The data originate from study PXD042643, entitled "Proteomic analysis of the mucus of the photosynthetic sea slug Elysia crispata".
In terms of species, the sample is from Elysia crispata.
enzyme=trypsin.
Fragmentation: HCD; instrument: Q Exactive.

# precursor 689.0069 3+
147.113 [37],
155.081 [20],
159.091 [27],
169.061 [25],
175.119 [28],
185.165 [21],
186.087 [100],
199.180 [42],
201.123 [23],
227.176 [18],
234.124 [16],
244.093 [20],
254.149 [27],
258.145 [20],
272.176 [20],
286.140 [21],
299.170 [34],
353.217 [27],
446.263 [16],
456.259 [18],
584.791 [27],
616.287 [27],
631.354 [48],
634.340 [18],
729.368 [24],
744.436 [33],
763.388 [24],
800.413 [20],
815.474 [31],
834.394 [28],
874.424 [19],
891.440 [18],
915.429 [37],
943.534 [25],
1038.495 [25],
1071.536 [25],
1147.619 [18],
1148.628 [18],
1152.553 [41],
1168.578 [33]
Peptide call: ANLVTADEREDIYEGLEK, 90%
Calculated mass: 2064.0011 Da
Error: -1.1 ppm
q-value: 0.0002
From protein: Argininosuccinate lyase (RRG08_043323, A0AAE1BAC0)
Measured neutral mass: 2063.999 Da
Order taken from the database: A1-N2, T5-E14, G15-E17
Ions assigned:
y1	147.113
b2-17	169.061
b2	186.087
y2-18	258.145
b3	299.170
y4	446.263
y14^2+	834.394
Probable second peptide in the scan: VEGFQALGGTGALR, 2+, precursor 688.37. Ions: y1 175.119, b3 286.140, y7 631.354, y8 744.436, y9 815.474, y10 943.534, y12 1147.619